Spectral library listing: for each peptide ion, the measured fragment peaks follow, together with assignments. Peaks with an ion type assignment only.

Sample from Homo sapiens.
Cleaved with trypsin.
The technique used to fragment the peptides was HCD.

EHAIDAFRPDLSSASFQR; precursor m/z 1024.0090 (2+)
picco 110.072: 1 <imm H>
picco 120.081: 2 <imm F>
picco 175.120: 10 <y1>
picco 249.099: 4 <b2-H2O>
picco 267.110: 9 <b2>
picco 286.153: 2 <y2-NH3>
picco 303.179: 1 <y2>
picco 320.138: 4 <b3-H2O>
picco 338.148: 9 <b3>
picco 433.224: 2 <b4-H2O>
picco 450.246: 1 <y3>
picco 451.230: 2 <b4>
picco 548.251: 4 <b5-H2O>
picco 566.263: 6 <b5>
picco 608.320: 2 <y5>
picco 619.287: 2 <b6-H2O>
picco 637.295: 3 <b6>
picco 732.871: 2 <y13-NH3^2>
picco 741.382: 64 <y13^2>
picco 766.359: 2 <b7-H2O>
picco 782.383: 4 <y7>
picco 784.371: 3 <b7>
picco 790.389: 3 <b15-H2O^2>
picco 798.903: 3 <y14^2>
picco 799.394: 2 <b15^2>
picco 890.953: 2 <y16^2>
picco 891.458: 3 <y16^2 M+1>
picco 895.468: 41 <y8>
picco 922.452: 2 <b8-H2O>
picco 923.447: 2 <b8-NH3>
picco 940.466: 7 <b8>
picco 950.975: 2 <y17-NH3^2>
picco 959.486: 28 <y17^2>
picco 1015.005: 100 <precursor-H2O^2>
picco 1107.548: 17 <y10>
picco 1134.544: 3 <b10-H2O>
picco 1152.548: 30 <b10>
picco 1246.629: 2 <y11-NH3>
picco 1265.635: 2 <b11>
picco 1393.696: 2 <y12-NH3>
picco 1394.690: 2 <y12-NH3 M+1>
picco 1481.772: 4 <y13>
picco 1579.741: 4 <b15-H2O>
picco 1744.850: 2 <b16>
picco 1763.859: 3 <y16-NH3>
picco 1872.894: 5 <b17>
Conf.: firm

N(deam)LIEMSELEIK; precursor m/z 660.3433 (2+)
picco 129.103: 10 <y1-H2O>
picco 130.087: 8 <y1-NH3>
picco 147.113: 10 <y1>
picco 199.072: 3 <int. SE-H2O>
picco 201.124: 100 <a2>
picco 215.139: 21 <int. IE-CO>
picco 217.082: 5 <int. SE>
picco 229.119: 51 <b2>
picco 242.186: 3 <y2-H2O>
picco 243.135: 29 <int. IE>
picco 260.198: 16 <y2>
picco 312.157: 5 <int. SEL-H2O>
picco 330.112: 4 <int. EMS-H2O>
picco 330.166: 8 <int. SEL>
picco 342.202: 5 <b3>
picco 348.122: 2 <int. EMS>
picco 354.167: 3 <int. ELE-H2O>
picco 371.229: 9 <y3-H2O>
picco 372.177: 2 <int. ELE>
picco 389.241: 6 <y3>
picco 443.252: 4 <a4>
picco 459.210: 7 <int. SELE>
picco 471.248: 3 <b4>
picco 502.324: 10 <y4>
picco 631.370: 5 <y5>
picco 718.400: 22 <y6>
picco 849.441: 28 <y7>
picco 960.466: 6 <y8-H2O>
picco 978.484: 22 <y8>
picco 1091.570: 7 <y9>
Conf.: firm

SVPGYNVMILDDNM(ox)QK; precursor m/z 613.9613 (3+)
picco 101.072: 13 <imm Q>
picco 104.054: 22 <imm M>
picco 129.103: 32 <y1-H2O>
picco 130.087: 24 <y1-NH3>
picco 136.076: 50 <imm Y>
picco 147.113: 33 <y1>
picco 159.113: 100 <a2>
picco 187.109: 23 <b2>
picco 258.145: 8 <y2-NH3>
picco 275.171: 11 <y2>
picco 318.145: 10 <int. PGY>
picco 432.190: 30 <int. PGYN>
picco 531.258: 45 <int. PGYNV>
picco 536.249: 9 <y4>
picco 651.280: 18 <y5>
picco 662.298: 28 <int. PGYNVM>
picco 702.302: 19 <y6-CH4SO>
picco 766.304: 33 <y6>
picco 815.394: 14 <y7-CH4SO>
picco 879.388: 33 <y7>
picco 928.478: 7 <y8-CH4SO>
picco 992.465: 9 <y8>
Conf.: firm

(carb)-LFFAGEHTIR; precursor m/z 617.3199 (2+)
picco 304.165: 65 <b2>
picco 356.691: 7 <y6^2>
picco 389.250: 10 <y3>
picco 392.208: 21 <y7^2>
picco 451.233: 16 <b3>
picco 465.743: 35 <y8^2>
picco 526.311: 22 <y4>
picco 539.276: 28 <y9^2>
picco 655.348: 10 <y5>
picco 712.372: 78 <y6>
picco 783.409: 100 <y7>
picco 930.478: 85 <y8>
picco 1077.543: 27 <y9>
Conf.: firm